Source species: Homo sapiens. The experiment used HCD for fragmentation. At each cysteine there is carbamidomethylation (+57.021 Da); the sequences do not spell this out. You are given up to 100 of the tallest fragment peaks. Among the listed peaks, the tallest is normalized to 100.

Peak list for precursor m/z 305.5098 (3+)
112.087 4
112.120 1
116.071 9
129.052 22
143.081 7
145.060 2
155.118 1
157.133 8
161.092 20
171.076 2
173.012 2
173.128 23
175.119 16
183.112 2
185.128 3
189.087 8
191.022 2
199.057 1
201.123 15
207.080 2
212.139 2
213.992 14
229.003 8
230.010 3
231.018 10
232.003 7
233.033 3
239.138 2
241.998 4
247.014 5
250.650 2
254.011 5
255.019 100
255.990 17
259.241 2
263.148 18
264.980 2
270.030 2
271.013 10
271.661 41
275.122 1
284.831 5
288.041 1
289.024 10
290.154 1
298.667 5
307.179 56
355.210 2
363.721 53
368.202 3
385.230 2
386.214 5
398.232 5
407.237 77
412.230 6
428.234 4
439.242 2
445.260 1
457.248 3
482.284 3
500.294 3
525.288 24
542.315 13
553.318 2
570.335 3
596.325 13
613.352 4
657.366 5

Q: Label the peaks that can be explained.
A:
112.087: imm. R-NH3
157.133: LA-CO internal
161.092: a2+
171.076: b2-H2O+
173.128: SL-CO internal
175.119: y1+
183.112: SL-H2O internal
185.128: LA internal
189.087: b2+
201.123: SL internal
263.148: y4-NH3++
271.661: y4++
298.667: y5-NH3++
307.179: y5++
355.210: y6-NH3++
363.721: y6++
368.202: PNR internal
398.232: y7-H2O++
407.237: y7++
428.234: y3-NH3+
439.242: APNR internal
445.260: y3+
525.288: y4-NH3+
542.315: y4+
596.325: y5-NH3+
613.352: y5+

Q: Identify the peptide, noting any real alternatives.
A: TSLAPNRR, secure, 99%

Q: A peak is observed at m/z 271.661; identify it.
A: Peak at m/z 271.661, assigned y4++: the last 4 residues (PNRR), charge 2+.

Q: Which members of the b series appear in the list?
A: b2.

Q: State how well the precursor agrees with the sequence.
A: Theory gives m/z 305.5104; the error is then -2.0 ppm.

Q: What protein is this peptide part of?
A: Ephexin-1 (NGEF, Q8N5V2), residues 594 to 601.